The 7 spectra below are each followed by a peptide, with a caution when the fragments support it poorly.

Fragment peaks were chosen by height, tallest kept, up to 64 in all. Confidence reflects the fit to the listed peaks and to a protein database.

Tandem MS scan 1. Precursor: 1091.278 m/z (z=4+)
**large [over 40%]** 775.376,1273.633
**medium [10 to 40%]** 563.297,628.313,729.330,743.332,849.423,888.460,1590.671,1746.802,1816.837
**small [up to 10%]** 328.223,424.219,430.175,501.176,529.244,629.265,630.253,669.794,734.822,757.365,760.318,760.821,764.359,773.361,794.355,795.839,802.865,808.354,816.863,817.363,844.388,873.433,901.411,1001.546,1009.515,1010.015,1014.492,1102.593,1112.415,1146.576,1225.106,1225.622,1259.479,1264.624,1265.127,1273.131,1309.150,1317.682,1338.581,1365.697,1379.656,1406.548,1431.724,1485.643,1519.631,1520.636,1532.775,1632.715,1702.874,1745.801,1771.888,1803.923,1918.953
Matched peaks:
ion	m/z
b3	328.22
internal PGTC[+71.0371]	430.18
internal PDC[+57.0215]Q	501.18
internal PGTC[+71.0371]V	529.24
y4	563.30
internal PGTC[+71.0371]VV	628.31
b11²⁺	669.79
b12²⁺	743.33
y6-H2O	757.37
y6	775.38
b13-NH3²⁺	808.35
b13²⁺	816.86
b13²⁺ isotope	817.36
y23³⁺	849.42
y7	888.46
y8	1001.55
y18²⁺	1009.52
y18²⁺ isotope	1010.02
y9	1102.59
y22²⁺	1225.11
y23-H2O²⁺	1264.62
y23-NH3²⁺	1265.13
y23²⁺	1273.63
y24²⁺	1309.15
y11	1317.68
b11	1338.58
y25²⁺	1365.70
y12	1431.72
b12	1485.64
y13	1532.78
b13	1632.72
y15	1702.87
b14	1745.80
b14 isotope	1746.80
y16	1803.92
b15	1816.84
y17	1918.95
Best hit: LITEENEEEHNFFLAPGTC[+71.0371]VVDTGITNSQTLIPDC[+57.0215]QKK (confidence 70%)

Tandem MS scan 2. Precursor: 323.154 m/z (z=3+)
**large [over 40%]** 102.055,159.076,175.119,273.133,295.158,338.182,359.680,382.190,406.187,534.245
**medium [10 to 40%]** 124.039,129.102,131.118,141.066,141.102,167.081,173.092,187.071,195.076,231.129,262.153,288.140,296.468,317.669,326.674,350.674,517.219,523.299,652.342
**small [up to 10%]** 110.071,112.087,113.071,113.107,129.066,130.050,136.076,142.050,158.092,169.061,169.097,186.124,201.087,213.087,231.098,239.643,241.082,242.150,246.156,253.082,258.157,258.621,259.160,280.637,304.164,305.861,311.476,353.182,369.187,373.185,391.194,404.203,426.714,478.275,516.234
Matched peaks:
ion	m/z
immonium E	102.06
immonium R-NH3	112.09
immonium Y	136.08
y1-NH3	158.09
a2	159.08
b2-H2O	169.06
y1	175.12
b2	187.07
y3²⁺	262.15
y4-H2O²⁺	317.67
y4²⁺	326.67
y2	338.18
y5-H2O²⁺	382.19
y5²⁺	391.19
y6²⁺	426.71
y3	523.30
y4	652.34
Best hit: DAEEK[+57.0215]YR (confidence 90%)
Molecular formula: C40H62N12O16
Matched intensity: 39%
Species: Homo sapiens

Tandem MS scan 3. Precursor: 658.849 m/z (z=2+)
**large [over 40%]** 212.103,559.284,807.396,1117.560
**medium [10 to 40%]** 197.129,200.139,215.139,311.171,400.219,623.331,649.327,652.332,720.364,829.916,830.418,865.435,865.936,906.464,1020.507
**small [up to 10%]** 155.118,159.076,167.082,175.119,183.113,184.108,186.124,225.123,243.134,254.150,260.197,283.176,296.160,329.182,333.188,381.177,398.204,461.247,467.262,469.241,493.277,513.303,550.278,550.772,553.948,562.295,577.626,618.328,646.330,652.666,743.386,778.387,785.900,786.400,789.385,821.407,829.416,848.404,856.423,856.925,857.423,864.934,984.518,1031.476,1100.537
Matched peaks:
ion	m/z
internal SA	159.08
y1	175.12
b2-NH3	183.11
internal PN-CO	184.11
b2	200.14
internal PN	212.10
internal PNV	311.17
y3	333.19
internal PNVS	398.20
y4	461.25
internal PNVSA	469.24
b5-NH3	493.28
y11-H2O²⁺	550.28
y11-NH3²⁺	550.77
y11²⁺	559.28
y5	562.30
y12²⁺	623.33
y6	649.33
y7	720.36
y8-H2O	789.39
y8	807.40
y9	906.46
b10	984.52
y10	1020.51
y11-NH3	1100.54
y11	1117.56
Best hit: AKPNVSASTQASR (confidence 99%)
Molecular formula: C53H93N19O20
Matched intensity: 68%
Species: Homo sapiens

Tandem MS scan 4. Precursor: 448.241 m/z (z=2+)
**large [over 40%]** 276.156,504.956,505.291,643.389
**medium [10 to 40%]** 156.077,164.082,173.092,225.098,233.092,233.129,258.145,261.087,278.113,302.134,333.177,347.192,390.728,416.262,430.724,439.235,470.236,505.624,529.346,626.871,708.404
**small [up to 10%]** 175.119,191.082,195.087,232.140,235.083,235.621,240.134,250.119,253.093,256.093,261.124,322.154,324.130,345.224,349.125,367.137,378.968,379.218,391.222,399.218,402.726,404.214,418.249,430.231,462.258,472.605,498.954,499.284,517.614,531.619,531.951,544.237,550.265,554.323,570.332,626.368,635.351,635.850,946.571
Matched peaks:
ion	m/z
y1	175.12
a2	225.10
y2	232.14
b2-H2O	235.08
b2	253.09
y3	345.22
b3-H2O	349.13
b3	367.14
y7²⁺	390.73
y4	416.26
precursor-H2O²⁺	439.24
y5	529.35
y6-NH3	626.37
y6	643.39
Best hit: N[+0.9840]HNLALGR (confidence 99%)
Molecular formula: C37H62N14O12
Matched intensity: 21%
Species: Homo sapiens

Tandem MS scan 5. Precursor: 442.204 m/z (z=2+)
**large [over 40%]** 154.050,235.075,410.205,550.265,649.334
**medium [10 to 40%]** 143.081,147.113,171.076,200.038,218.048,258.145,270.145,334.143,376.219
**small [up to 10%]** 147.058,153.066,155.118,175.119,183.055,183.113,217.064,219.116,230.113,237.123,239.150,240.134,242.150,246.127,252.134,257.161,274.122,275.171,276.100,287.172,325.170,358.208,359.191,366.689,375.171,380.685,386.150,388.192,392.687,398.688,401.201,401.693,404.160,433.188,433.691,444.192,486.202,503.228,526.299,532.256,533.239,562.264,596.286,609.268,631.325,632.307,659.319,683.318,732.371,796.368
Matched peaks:
ion	m/z
y1	147.11
b2-CH4SO	171.08
b2-H2O	217.06
internal TQ	230.11
b2	235.08
internal VC[+71.0371]-CO	246.13
y2-H2O	257.16
y2-NH3	258.15
b3-CH4SO	270.15
internal VC[+71.0371]	274.12
y2	275.17
internal C[+71.0371]T	276.10
y5²⁺	325.17
b3	334.14
y3-H2O	358.21
y3-NH3	359.19
y6-CH4SO²⁺	366.69
internal VC[+71.0371]T	375.17
y3	376.22
internal C[+71.0371]TQ-H2O	386.15
y6²⁺	398.69
internal C[+71.0371]TQ	404.16
precursor-CH4SO²⁺	410.21
precursor-NH3²⁺	433.69
b4-CH4SO	444.19
internal VC[+71.0371]TQ	503.23
y4-H2O	532.26
y4-NH3	533.24
y4	550.27
y5-H2O	631.33
y5-NH3	632.31
y5	649.33
y6-CH4SO	732.37
y6	796.37
Best hit: SM[+15.9949]VC[+71.0371]TQK (confidence 90%)
Molecular formula: C34H62N10O13S2
Matched intensity: 71%
Species: Homo sapiens

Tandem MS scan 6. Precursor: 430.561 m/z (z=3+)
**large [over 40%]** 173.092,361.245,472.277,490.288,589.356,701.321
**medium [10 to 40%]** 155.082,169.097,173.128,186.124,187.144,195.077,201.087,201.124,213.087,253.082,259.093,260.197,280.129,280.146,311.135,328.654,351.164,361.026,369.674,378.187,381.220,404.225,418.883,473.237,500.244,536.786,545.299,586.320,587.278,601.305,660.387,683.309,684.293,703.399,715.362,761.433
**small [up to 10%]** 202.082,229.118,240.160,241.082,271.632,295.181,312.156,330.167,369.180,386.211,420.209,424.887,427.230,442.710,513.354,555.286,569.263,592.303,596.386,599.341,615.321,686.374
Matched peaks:
ion	m/z
a2	173.09
b2	201.09
internal VE-CO	201.12
internal NS	202.08
internal VE	229.12
y2	260.20
y5²⁺	295.18
internal VET-H2O	312.16
internal VET	330.17
b6²⁺	351.16
y3	361.25
b3-NH3	369.18
precursor-NH3³⁺	424.89
y4-H2O	472.28
y4	490.29
b4	500.24
y9-NH3²⁺	536.79
y9²⁺	545.30
b5-H2O	569.26
b5	587.28
y5	589.36
y10-NH3²⁺	601.31
b6-H2O	683.31
b6-NH3	684.29
y6-NH3	686.37
b6	701.32
y6	703.40
Best hit: AEK[+57.0215]NSNVETLK (confidence 70%)

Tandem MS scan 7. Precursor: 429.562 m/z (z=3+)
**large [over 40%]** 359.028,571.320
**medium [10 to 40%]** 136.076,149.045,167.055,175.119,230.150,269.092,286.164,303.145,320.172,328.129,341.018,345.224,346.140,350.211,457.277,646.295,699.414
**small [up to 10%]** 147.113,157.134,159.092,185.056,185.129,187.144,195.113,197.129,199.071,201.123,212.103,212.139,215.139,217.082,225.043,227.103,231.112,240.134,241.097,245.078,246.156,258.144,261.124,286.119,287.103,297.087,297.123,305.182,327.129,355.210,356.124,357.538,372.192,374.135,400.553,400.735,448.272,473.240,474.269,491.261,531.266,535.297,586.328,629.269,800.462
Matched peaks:
ion	m/z
y1	175.12
a2	199.07
y2	246.16
y5²⁺	286.16
y3	345.22
a3	346.14
y6²⁺	350.21
b3-H2O	356.12
internal E[-18.0106]FL	372.19
b3	374.14
y7²⁺	400.74
y8-H2O²⁺	448.27
y8²⁺	457.28
internal E[-18.0106]FLT	473.24
y4	474.27
y5	571.32
y10²⁺	586.33
y6	699.41
y7	800.46
Best hit: DE[-18.0106]FLTKPEVAR (confidence 65%); or D[-18.0106]EFLTKPEVAR (confidence 10%)

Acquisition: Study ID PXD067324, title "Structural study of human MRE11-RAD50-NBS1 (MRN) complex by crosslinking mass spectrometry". The sample was obtained from Homo sapiens. Crosslinking mass spectrometry of purified recombinant human MRE11-RAD50-NBS1 (MRN) complex bound to DNA in the presence of ATM, to support cryo-EM structural models of DNA end sensing. One crosslinked gel sample was injected twice with two stepped collision energy settings. MRN (Expi293F) with 80 bp dsDNA, ATP and ATM crosslinked with BS3, SDS-PAGE, in-gel trypsin digestion, C18 StageTips; EASY-nLC 1200 55 cm C18 column, Orbitrap Exploris 480 DDA top10, stepped HCD; xiSEARCH crosslink search. Proteins were subjected to digestion with trypsin. The measurements were made on Orbitrap Exploris 480. Charge deconvolution was applied to those fragments whose charge was readable.